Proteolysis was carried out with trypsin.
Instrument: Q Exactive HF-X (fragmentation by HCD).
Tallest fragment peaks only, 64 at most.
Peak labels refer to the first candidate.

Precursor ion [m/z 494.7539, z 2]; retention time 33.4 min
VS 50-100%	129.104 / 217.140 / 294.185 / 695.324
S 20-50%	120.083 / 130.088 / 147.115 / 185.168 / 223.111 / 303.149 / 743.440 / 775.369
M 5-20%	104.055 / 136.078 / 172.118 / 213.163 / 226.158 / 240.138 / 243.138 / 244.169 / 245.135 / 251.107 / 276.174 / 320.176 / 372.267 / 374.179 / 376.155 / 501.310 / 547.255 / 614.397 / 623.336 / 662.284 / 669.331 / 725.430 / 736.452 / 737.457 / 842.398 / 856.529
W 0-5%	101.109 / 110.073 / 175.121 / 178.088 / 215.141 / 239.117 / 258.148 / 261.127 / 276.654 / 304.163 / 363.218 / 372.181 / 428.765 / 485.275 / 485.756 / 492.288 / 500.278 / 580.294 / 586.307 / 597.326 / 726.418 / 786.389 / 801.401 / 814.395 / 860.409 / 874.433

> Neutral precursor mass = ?
987.493 Da [(m/z − 1.00728) × 2].

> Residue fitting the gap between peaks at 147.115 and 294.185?
Subtraction gives 147.070, which matches the residue mass of phenylalanine (F) (147.068).

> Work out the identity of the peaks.
147.12 [y(1)], 294.19 [y(2)], 669.33 [y(5)], 320.18 [b(2)], 580.29 [b(4)], 695.32 [b(5)], 842.40 [b(6)], 129.10 [y(1)-H2O], 130.09 [y(1)-NH3], 276.17 [y(2)-H2O], 303.15 [b(2)-NH3], 814.40 [a(6)], 376.16 [int. PYD], 101.11 [Imm-K], 120.08 [Imm-F], 136.08 [Imm-Y]

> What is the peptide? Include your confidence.
YRPYDFK
ID confidence: fairly high, 95%

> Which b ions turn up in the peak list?
b2, b4, b5 and b6.

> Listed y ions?
y1, y2 and y5.

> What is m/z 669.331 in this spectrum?
At m/z 669.331: y(5), corresponding to the last 5 residues (PYDFK), charge 1+.